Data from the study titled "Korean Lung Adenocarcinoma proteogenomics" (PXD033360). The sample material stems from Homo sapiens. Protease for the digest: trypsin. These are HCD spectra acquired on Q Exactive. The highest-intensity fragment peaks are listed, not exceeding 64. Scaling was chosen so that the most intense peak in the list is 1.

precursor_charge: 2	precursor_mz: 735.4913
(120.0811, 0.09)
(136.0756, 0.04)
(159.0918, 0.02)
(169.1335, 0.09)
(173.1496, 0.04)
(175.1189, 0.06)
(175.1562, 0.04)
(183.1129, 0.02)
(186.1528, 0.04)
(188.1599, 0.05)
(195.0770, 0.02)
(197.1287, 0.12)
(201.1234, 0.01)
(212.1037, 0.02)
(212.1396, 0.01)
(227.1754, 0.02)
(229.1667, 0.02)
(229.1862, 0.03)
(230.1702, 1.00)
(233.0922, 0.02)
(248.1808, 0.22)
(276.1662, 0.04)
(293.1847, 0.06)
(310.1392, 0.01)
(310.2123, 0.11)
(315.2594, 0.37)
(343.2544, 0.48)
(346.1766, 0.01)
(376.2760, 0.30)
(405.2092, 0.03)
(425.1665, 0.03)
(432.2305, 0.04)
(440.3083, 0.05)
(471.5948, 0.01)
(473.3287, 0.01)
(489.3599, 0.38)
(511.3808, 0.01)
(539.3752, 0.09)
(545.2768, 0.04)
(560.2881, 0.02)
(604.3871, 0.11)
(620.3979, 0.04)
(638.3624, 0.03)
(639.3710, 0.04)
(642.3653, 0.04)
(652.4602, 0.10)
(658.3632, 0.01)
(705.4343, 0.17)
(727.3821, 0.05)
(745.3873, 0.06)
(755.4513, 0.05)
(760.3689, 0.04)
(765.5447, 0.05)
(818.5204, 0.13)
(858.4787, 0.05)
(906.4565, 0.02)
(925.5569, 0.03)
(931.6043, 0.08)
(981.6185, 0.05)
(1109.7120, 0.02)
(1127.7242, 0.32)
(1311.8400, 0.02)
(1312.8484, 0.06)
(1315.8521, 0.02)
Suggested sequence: (+229.16)-LPVLLTDLK(+229.16)
Chance of being right: 99%
Precursor error: +3.1 ppm | Share of listed intensity explained: 72% | Source protein: Aldehyde dehydrogenase 1A1 (ALDH1A1, P00352) | Position in protein: 9-17 | Species: Homo sapiens | Precursor neutral mass: 1468.968 Da | Specificity: one end was not made by the enzyme | Residues whose order the peaks leave open: none
Marked peaks:
(120.0811, 0.09) "unassigned"
(136.0756, 0.04) "unassigned"
(159.0918, 0.02) "unassigned"
(169.1335, 0.09) "int(PV-CO)"
(173.1496, 0.04) "unassigned"
(175.1189, 0.06) "unassigned"
(175.1562, 0.04) "unassigned"
(183.1129, 0.02) "unassigned"
(186.1528, 0.04) "unassigned"
(188.1599, 0.05) "unassigned"
(195.0770, 0.02) "unassigned"
(197.1287, 0.12) "int(PV)"
(201.1234, 0.01) "unassigned"
(212.1037, 0.02) "unassigned"
(212.1396, 0.01) "unassigned"
(227.1754, 0.02) "int(LL)"
(229.1667, 0.02) "unassigned"
(229.1862, 0.03) "unassigned"
(230.1702, 1.00) "whole tag"
(233.0922, 0.02) "unassigned"
(248.1808, 0.22) "unassigned"
(276.1662, 0.04) "unassigned"
(293.1847, 0.06) "unassigned"
(310.1392, 0.01) "unassigned"
(310.2123, 0.11) "int(PVL)"
(315.2594, 0.37) "a1"
(343.2544, 0.48) "b1"
(346.1766, 0.01) "unassigned"
(376.2760, 0.30) "y1"
(405.2092, 0.03) "unassigned"
(425.1665, 0.03) "unassigned"
(432.2305, 0.04) "unassigned"
(440.3083, 0.05) "b2"
(471.5948, 0.01) "unassigned"
(473.3287, 0.01) "unassigned"
(489.3599, 0.38) "y2"
(511.3808, 0.01) "a3"
(539.3752, 0.09) "b3"
(545.2768, 0.04) "unassigned"
(560.2881, 0.02) "unassigned"
(604.3871, 0.11) "y3"
(620.3979, 0.04) "unassigned"
(638.3624, 0.03) "unassigned"
(639.3710, 0.04) "int(PVLLTD)"
(642.3653, 0.04) "unassigned"
(652.4602, 0.10) "b4"
(658.3632, 0.01) "unassigned"
(705.4343, 0.17) "y4"
(727.3821, 0.05) "unassigned"
(745.3873, 0.06) "unassigned"
(755.4513, 0.05) "unassigned"
(760.3689, 0.04) "unassigned"
(765.5447, 0.05) "b5"
(818.5204, 0.13) "y5"
(858.4787, 0.05) "unassigned"
(906.4565, 0.02) "unassigned"
(925.5569, 0.03) "unassigned"
(931.6043, 0.08) "y6"
(981.6185, 0.05) "b7"
(1109.7120, 0.02) "y8-H2O"
(1127.7242, 0.32) "y8"
(1311.8400, 0.02) "unassigned"
(1312.8484, 0.06) "unassigned"
(1315.8521, 0.02) "unassigned"